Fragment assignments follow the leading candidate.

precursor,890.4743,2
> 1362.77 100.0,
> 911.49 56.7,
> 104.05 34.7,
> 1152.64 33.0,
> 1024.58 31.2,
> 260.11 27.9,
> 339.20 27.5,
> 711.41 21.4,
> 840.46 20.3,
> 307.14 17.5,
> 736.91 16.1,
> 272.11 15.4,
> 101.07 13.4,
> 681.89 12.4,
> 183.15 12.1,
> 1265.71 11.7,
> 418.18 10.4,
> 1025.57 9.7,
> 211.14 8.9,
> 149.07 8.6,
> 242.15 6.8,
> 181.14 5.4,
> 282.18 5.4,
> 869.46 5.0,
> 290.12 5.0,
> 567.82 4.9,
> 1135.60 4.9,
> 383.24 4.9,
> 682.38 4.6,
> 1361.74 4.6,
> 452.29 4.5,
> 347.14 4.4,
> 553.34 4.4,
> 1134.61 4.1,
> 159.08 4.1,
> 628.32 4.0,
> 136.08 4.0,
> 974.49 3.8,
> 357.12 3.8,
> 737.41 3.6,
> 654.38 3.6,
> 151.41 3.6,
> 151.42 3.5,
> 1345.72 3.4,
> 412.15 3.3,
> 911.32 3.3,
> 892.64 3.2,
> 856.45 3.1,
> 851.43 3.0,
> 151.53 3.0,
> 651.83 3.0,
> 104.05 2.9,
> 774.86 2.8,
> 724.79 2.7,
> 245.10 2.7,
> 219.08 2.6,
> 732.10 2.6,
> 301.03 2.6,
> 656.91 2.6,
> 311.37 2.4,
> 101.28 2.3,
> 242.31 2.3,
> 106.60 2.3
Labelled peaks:
  181.14 y1 +R[+6.0201]
  383.24 y3 +TT
  553.34 y5 +GI
  711.41 y7 +GT
  840.46 y8 +E
  911.49 y9 +A
  1024.58 y10 +I
  1152.64 y11 +Q
  1265.71 y12 +I
  1362.77 y13 +P
  681.89 y13++
  159.08 b2 +AS
  290.12 b3 +M
  418.18 b4 +Q
  628.32 b6 +PI
  869.46 b8 +QI
  1135.60 y11-NH3
  567.82 y11-H2O++
  736.91 y14-H2O++
  737.41 y14-NH3++
  272.11 b3-H2O
  183.15 internal-PI-CO
  211.14 internal-PI
  219.08 internal-SM
  242.15 internal-IQ
  260.11 internal-MQ
  339.20 internal-QPI
  347.14 internal-SMQ
  452.29 internal-PIQI
  101.07 imm. Q
  104.05 imm. M
Shortlist:
1. ASMQPIQIAEGTGITTR[+6.0201]	0.99
Modified residues: a heavy SILAC label on R17
Chemical formula: C68[13C]6H128N22O26S
Monoisotopic mass: 1778.9292 Da
Mass error: +2.7 ppm
Matched intensity: 80%
Bond coverage: 12 of 16
Source protein: Nuclear mitotic apparatus protein 1 (NUMA1, Q14980)
Location: 1968-1984
Species: Homo sapiens
Neutral mass: 1778.934 Da
Order not fixed by the main ion series: A1-S2, G11-T12, G13-I14

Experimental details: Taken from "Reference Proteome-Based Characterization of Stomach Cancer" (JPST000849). Source species: Homo sapiens. Experimental condition: strain: SNU-16; material: cells; health: stomach cancer; fraction: fraction 6. The peptides come from proteins digested with trypsin. These are HCD spectra acquired on Q Exactive.